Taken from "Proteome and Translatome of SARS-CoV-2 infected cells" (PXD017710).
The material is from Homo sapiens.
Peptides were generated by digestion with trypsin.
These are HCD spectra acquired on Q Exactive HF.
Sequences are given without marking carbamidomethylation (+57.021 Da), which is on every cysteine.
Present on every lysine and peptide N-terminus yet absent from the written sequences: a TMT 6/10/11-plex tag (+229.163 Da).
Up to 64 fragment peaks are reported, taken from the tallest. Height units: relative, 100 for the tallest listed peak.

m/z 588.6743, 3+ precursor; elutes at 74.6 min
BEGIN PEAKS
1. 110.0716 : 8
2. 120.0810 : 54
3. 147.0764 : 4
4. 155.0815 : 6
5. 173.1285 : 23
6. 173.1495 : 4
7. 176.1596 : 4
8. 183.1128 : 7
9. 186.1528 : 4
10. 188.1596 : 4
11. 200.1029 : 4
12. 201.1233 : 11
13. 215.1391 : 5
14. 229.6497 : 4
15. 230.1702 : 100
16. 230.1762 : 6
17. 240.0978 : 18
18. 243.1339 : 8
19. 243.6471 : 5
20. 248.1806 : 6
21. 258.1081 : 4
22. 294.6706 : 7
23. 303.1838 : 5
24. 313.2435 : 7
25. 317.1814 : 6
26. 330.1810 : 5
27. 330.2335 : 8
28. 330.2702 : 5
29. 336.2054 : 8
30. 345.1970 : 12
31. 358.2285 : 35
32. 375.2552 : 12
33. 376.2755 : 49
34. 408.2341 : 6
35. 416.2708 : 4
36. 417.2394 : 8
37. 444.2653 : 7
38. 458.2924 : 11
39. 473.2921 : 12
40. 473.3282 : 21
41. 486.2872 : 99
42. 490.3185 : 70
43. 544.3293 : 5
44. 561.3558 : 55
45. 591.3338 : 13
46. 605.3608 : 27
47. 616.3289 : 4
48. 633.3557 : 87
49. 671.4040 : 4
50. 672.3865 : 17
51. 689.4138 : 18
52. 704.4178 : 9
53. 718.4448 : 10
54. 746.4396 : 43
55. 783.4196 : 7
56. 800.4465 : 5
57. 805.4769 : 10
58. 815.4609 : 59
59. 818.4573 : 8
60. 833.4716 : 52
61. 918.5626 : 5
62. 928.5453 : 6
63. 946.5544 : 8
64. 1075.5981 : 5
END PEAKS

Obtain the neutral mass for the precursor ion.
1763.001 Da, found by subtracting 1.00728 from the m/z and multiplying the difference by 3.

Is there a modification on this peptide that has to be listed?
No modification to report.

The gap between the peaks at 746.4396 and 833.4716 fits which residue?
A residue mass of 87.0320, that of serine (S), matches the observed gap of 87.0320.

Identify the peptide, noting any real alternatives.
QQFLSLEQANK [confident]

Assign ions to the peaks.
120.0810 is imm(F), 173.1285 is internal LS-28, 183.1128 is internal LS-18, 200.1029 is internal QA, 201.1233 is internal LS, 215.1391 is internal LE-28, 230.1702 is tag ion, 240.0978 is internal EQ-18, 243.1339 is internal LE, 258.1081 is internal EQ, 330.2335 is a(1), 358.2285 is b(1), 376.2755 is y(1), 458.2924 is a(2), 473.2921 is y(2)-17, 486.2872 is b(2), 490.3185 is y(2), 544.3293 is y(3)-17, 561.3558 is y(3), 605.3608 is a(3), 616.3289 is b(3)-17, 633.3557 is b(3), 671.4040 is y(4)-18, 672.3865 is y(4)-17, 689.4138 is y(4), 718.4448 is a(4), 746.4396 is b(4), 800.4465 is y(5)-18, 805.4769 is a(5), 815.4609 is b(5)-18, 818.4573 is y(5), 833.4716 is b(5), 918.5626 is a(6), 928.5453 is b(6)-18, 946.5544 is b(6), 1075.5981 is b(7)

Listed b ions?
b1, b2, b3, b4, b5, b6 and b7.

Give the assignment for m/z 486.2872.
m/z 486.2872 represents b(2), namely the first 2 residues (QQ), charge 1+.

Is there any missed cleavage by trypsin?
Missed sites: 0.